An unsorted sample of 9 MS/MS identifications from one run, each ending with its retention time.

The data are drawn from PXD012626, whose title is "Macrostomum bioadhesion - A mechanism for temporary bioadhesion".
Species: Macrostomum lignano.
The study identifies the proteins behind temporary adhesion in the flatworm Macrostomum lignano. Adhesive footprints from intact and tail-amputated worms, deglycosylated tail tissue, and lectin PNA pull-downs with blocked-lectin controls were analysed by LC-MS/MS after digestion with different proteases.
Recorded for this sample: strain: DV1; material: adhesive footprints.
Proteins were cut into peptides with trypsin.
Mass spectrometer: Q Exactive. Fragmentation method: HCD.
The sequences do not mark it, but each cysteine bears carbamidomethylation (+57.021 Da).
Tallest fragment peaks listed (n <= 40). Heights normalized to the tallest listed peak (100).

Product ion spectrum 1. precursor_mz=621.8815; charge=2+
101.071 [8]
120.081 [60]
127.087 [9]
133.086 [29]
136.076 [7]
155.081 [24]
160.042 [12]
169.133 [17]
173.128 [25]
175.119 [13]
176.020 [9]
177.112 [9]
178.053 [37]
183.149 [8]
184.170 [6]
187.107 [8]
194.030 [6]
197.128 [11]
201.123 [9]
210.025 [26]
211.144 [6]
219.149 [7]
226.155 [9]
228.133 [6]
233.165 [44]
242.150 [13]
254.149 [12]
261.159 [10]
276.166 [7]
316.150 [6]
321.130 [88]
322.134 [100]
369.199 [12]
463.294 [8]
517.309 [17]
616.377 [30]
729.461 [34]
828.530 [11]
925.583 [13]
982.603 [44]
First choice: LFGPVLVQITR
How sure: secure
Peaks accounted for:
| m/z | ion |
|---|---|
| 101.071 | immonium Q |
| 120.081 | immonium F |
| 175.119 | y1 |
| 233.165 | a2 |
| 254.149 | internal GPV |
| 261.159 | b2 |
| 276.166 | y2 |
| 463.294 | y8 2+ |
| 517.309 | y4 |
| 616.377 | y5 |
| 729.461 | y6 |
| 828.530 | y7 |
| 925.583 | y8 |
| 982.603 | y9 |
Recorded at 42.4 min

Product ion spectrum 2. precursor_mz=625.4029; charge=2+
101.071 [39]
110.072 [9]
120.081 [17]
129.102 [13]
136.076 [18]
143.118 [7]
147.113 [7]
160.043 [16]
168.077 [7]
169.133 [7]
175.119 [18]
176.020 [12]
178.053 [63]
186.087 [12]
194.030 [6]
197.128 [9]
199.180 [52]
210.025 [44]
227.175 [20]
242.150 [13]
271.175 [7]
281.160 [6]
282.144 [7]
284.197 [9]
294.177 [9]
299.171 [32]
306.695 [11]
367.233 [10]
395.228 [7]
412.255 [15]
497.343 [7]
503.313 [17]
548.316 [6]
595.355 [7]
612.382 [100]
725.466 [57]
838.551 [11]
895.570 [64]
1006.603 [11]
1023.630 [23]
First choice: LLQGIIPVIQR
How sure: secure
Peaks accounted for:
| m/z | ion |
|---|---|
| 101.071 | immonium Q |
| 169.133 | internal PV-CO |
| 175.119 | y1 |
| 186.087 | internal QG |
| 197.128 | internal PV |
| 199.180 | a2 |
| 227.175 | b2 |
| 242.150 | internal LQ |
| 284.197 | internal GII |
| 299.171 | internal LQG |
| 306.695 | y5 2+ |
| 395.228 | b4-NH3 |
| 412.255 | b4 |
| 595.355 | y5-NH3 |
| 612.382 | y5 |
| 725.466 | y6 |
| 838.551 | y7 |
| 895.570 | y8 |
| 1006.603 | y9-NH3 |
| 1023.630 | y9 |
Recorded at 41.6 min

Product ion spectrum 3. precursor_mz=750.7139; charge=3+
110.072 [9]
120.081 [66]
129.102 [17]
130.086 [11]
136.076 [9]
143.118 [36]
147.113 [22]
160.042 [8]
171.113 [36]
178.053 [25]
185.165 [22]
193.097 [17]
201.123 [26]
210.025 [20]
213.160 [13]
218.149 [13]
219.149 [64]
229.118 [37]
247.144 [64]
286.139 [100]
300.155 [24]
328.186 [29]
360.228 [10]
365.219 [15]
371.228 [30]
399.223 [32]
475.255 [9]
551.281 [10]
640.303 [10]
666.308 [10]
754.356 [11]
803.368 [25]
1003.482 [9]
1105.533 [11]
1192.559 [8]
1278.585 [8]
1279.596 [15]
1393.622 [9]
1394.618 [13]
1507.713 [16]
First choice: VADLVFVLDSSTSIHDADFAK
How sure: secure
Peaks accounted for:
| m/z | ion |
|---|---|
| 110.072 | immonium H |
| 120.081 | immonium F |
| 129.102 | y1-H2O |
| 130.086 | y1-NH3 |
| 143.118 | a2 |
| 147.113 | y1 |
| 171.113 | b2 |
| 185.165 | internal LV-CO |
| 201.123 | y2-NH3 |
| 213.160 | internal LV |
| 218.149 | y2 |
| 219.149 | internal VF-CO |
| 229.118 | internal DL |
| 247.144 | internal VF |
| 286.139 | b3 |
| 300.155 | internal ADL |
| 328.186 | internal DLV |
| 360.228 | internal LVF |
| 365.219 | y3 |
| 371.228 | a4 |
| 399.223 | b4 |
| 475.255 | internal DLVF |
| 551.281 | y5 |
| 666.308 | y6 |
| 803.368 | y7 |
| 1003.482 | y9 |
| 1278.585 | y12 |
| 1393.622 | y13 |
| 1394.618 | y13 M+1 |
Recorded at 44.5 min

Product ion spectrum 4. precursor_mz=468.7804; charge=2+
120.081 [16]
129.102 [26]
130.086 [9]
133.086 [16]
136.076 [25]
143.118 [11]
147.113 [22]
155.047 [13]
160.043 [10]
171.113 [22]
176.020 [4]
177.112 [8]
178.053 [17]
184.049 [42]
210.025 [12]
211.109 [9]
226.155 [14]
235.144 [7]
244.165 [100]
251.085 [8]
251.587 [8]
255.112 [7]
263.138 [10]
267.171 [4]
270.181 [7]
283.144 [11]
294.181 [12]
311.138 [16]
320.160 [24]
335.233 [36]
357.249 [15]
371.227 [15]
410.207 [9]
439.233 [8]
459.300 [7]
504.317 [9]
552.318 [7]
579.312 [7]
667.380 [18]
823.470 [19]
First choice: LGVYFLPK
How sure: secure
Peaks accounted for:
| m/z | ion |
|---|---|
| 120.081 | immonium F |
| 129.102 | y1-H2O |
| 130.086 | y1-NH3 |
| 136.076 | immonium Y |
| 143.118 | a2 |
| 147.113 | y1 |
| 171.113 | b2 |
| 226.155 | y2-H2O |
| 235.144 | internal VY-CO |
| 244.165 | y2 |
| 263.138 | internal VY |
| 270.181 | b3 |
| 283.144 | internal YF-CO |
| 311.138 | internal YF |
| 320.160 | internal GVY |
| 357.249 | y3 |
| 410.207 | internal VYF |
| 504.317 | y4 |
| 667.380 | y5 |
| 823.470 | y7 |
Recorded at 38.8 min

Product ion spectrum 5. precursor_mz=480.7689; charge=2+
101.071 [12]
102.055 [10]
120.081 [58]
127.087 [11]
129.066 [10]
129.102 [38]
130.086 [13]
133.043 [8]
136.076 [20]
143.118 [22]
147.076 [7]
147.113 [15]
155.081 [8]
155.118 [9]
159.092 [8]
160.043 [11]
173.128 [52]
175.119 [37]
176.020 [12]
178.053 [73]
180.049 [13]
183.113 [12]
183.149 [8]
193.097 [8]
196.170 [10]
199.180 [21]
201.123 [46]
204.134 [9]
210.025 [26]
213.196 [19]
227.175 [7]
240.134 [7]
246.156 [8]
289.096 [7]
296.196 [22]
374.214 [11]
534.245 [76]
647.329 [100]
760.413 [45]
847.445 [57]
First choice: LSILCQAR
How sure: secure
Peaks accounted for:
| m/z | ion |
|---|---|
| 101.071 | immonium Q |
| 133.043 | immonium C(cam) |
| 173.128 | a2 |
| 175.119 | y1 |
| 183.113 | b2-H2O |
| 199.180 | internal IL-CO |
| 201.123 | b2 |
| 227.175 | internal IL |
| 246.156 | y2 |
| 289.096 | internal CQ |
| 296.196 | b3-H2O |
| 374.214 | y3 |
| 534.245 | y4 |
| 647.329 | y5 |
| 760.413 | y6 |
| 847.445 | y7 |
Recorded at 30.4 min

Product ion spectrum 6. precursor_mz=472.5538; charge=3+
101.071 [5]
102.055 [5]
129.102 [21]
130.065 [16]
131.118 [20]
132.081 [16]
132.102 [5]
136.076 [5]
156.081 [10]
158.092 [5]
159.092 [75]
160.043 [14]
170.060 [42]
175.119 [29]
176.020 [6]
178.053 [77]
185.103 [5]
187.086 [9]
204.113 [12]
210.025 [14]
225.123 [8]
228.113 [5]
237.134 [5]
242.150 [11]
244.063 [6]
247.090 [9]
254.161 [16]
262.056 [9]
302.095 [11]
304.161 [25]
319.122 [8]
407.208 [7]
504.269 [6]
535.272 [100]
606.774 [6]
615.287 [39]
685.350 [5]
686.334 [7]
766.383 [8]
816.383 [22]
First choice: WCPRPQSAEER
How sure: secure
Peaks accounted for:
| m/z | ion |
|---|---|
| 101.071 | immonium Q |
| 102.055 | immonium E |
| 158.092 | y1-NH3 |
| 159.092 | immonium W |
| 175.119 | y1 |
| 254.161 | internal PR |
| 304.161 | y2 |
| 319.122 | a2 |
| 535.272 | y9 2+ |
| 606.774 | y10-NH3 2+ |
| 615.287 | y10 2+ |
| 816.383 | y7 |
Recorded at 21.8 min

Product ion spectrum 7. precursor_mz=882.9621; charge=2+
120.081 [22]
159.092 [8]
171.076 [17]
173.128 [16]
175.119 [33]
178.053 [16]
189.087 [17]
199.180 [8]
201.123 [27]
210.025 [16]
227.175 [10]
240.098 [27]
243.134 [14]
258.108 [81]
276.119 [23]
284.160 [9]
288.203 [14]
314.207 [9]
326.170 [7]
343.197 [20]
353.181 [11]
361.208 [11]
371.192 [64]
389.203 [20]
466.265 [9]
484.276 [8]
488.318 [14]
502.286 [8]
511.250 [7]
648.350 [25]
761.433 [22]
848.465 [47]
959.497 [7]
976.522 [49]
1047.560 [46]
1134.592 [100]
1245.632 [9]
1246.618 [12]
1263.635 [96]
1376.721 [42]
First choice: STSLLESAQSLCSILR
How sure: secure
Peaks accounted for:
| m/z | ion |
|---|---|
| 171.076 | b2-H2O |
| 173.128 | internal SL-CO |
| 175.119 | y1 |
| 189.087 | b2 |
| 199.180 | internal LL-CO |
| 201.123 | internal SL |
| 227.175 | internal LL |
| 243.134 | internal LE |
| 258.108 | b3-H2O |
| 276.119 | b3 |
| 288.203 | y2 |
| 314.207 | internal SLL |
| 361.208 | a4 |
| 371.192 | b4-H2O |
| 389.203 | b4 |
| 484.276 | b5-H2O |
| 488.318 | y4 |
| 502.286 | b5 |
| 648.350 | y5 |
| 761.433 | y6 |
| 848.465 | y7 |
| 959.497 | y8-NH3 |
| 976.522 | y8 |
| 1047.560 | y9 |
| 1134.592 | y10 |
| 1245.632 | y11-H2O |
| 1246.618 | y11-NH3 |
| 1263.635 | y11 |
| 1376.721 | y12 |
Recorded at 46.2 min

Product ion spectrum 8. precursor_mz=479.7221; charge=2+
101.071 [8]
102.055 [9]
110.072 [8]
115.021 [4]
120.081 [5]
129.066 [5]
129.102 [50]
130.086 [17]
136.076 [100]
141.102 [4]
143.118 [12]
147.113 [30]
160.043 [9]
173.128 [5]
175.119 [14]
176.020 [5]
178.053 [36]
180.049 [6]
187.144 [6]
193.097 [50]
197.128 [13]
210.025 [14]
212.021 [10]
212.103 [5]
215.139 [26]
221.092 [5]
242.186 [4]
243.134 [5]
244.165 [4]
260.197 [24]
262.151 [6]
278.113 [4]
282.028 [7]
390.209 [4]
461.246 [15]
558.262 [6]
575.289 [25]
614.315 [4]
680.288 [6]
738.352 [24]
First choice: GYYNAQSR
How sure: secure
Peaks accounted for:
| m/z | ion |
|---|---|
| 101.071 | immonium Q |
| 136.076 | immonium Y |
| 175.119 | y1 |
| 193.097 | a2 |
| 221.092 | b2 |
| 262.151 | y2 |
| 278.113 | internal YN |
| 390.209 | y3 |
| 461.246 | y4 |
| 558.262 | y5-NH3 |
| 575.289 | y5 |
| 738.352 | y6 |
Recorded at 19.2 min

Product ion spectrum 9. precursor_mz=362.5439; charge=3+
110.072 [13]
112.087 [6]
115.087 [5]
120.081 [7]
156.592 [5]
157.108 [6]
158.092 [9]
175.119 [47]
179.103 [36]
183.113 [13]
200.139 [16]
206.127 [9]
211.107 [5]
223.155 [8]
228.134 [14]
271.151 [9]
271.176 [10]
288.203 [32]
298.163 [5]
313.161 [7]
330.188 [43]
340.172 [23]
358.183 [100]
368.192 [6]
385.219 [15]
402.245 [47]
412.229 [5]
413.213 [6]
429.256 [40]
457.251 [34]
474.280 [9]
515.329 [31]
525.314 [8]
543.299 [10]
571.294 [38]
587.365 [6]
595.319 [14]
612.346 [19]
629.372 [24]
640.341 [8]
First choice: RGGSVNLNLR
How sure: secure
Peaks accounted for:
| m/z | ion |
|---|---|
| 112.087 | immonium R-NH3 |
| 157.108 | y1-H2O |
| 158.092 | y1-NH3 |
| 175.119 | y1 |
| 200.139 | internal NL-CO |
| 228.134 | internal NL |
| 271.151 | b3 |
| 271.176 | y2-NH3 |
| 288.203 | y2 |
| 330.188 | a4 |
| 340.172 | b4-H2O |
| 358.183 | b4 |
| 385.219 | y3-NH3 |
| 402.245 | y3 |
| 429.256 | a5 |
| 457.251 | b5 |
| 515.329 | y4 |
| 543.299 | a6 |
| 571.294 | b6 |
| 612.346 | y5-NH3 |
| 629.372 | y5 |
Recorded at 24.8 min